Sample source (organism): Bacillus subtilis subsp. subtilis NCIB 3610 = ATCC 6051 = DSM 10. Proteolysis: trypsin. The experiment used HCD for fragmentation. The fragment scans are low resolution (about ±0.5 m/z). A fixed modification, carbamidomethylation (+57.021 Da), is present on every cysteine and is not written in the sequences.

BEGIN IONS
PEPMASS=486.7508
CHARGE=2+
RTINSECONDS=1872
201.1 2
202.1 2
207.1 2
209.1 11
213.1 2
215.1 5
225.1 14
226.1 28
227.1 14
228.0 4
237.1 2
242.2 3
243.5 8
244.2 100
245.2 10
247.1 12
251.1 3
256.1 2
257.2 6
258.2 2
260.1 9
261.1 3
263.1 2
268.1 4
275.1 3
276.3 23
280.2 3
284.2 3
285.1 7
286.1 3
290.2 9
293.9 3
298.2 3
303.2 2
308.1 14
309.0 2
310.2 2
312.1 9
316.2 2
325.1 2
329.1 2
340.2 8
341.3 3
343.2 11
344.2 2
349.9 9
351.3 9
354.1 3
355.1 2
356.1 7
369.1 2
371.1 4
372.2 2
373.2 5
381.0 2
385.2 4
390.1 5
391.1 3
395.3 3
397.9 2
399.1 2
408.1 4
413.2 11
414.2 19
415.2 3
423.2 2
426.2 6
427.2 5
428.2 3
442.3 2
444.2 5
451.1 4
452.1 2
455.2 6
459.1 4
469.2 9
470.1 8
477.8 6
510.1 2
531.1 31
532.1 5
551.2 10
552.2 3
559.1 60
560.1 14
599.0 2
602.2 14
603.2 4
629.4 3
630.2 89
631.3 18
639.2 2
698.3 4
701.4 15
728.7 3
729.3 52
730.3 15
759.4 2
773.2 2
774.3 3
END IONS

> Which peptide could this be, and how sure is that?
(-17.03)-QYFHAVPK (near certain, 99%)

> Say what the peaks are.
244.2 (y2); 343.2 (y3); 414.2 (y4); 551.2 (y5); 276.3 (y5++); 698.3 (y6); 349.9 (y6++); 275.1 (b2); 559.1 (b4); 630.2 (b5); 729.3 (b6); 226.1 (y2-H2O); 247.1 (a2); 602.2 (a5); 415.2 (y4 M+1); 552.2 (y5 M+1); 560.1 (b4 M+1); 631.3 (b5 M+1); 730.3 (b6 M+1)

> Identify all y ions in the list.
y2, y3, y4, y5 and y6.

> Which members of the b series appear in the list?
b2, b4, b5 and b6.